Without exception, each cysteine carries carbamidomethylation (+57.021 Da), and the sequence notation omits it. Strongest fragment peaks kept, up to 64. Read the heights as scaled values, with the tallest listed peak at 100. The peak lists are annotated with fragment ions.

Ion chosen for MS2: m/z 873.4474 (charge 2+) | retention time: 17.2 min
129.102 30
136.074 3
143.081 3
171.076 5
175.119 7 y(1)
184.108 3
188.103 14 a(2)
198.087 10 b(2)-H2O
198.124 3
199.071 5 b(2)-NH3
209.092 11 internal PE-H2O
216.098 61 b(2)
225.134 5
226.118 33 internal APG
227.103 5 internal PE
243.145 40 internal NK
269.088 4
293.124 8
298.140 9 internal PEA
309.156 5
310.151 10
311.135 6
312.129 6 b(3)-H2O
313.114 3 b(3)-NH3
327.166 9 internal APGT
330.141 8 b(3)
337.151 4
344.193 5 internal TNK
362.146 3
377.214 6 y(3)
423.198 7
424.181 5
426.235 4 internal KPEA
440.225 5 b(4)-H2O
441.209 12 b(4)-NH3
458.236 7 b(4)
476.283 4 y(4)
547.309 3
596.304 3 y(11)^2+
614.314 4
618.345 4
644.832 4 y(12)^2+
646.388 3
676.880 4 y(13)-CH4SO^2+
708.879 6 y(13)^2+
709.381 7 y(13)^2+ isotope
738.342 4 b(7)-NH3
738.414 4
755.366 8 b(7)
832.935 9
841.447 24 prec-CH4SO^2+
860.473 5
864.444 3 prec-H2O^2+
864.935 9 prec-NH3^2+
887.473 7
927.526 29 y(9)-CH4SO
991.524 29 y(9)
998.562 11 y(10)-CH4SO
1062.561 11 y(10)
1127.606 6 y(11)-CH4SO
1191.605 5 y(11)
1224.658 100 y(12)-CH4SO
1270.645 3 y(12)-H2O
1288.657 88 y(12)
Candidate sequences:
1. NTNKPEAPGTM[+15.9949]IVTTR (99%)
Error: +1.4 ppm
Explained intensity: 81%
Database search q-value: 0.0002
Protein match: Aspartokinase (lysC, L7VND7)
Residues the ladder does not order: N1-T2, P8-I12

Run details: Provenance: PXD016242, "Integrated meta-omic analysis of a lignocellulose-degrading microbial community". The sample: organism: SEM1b microbial consortium (Ruminiclostridium thermocellum, Coprothermobacter proteolyticus, Methanothermobacter thermautotrophicus and others); material: cells from culture; medium: spruce cellulose medium; time: 23 h. The proteins were cleaved with trypsin. The measurements used Q Exactive as the mass spectrometer and HCD for fragmentation.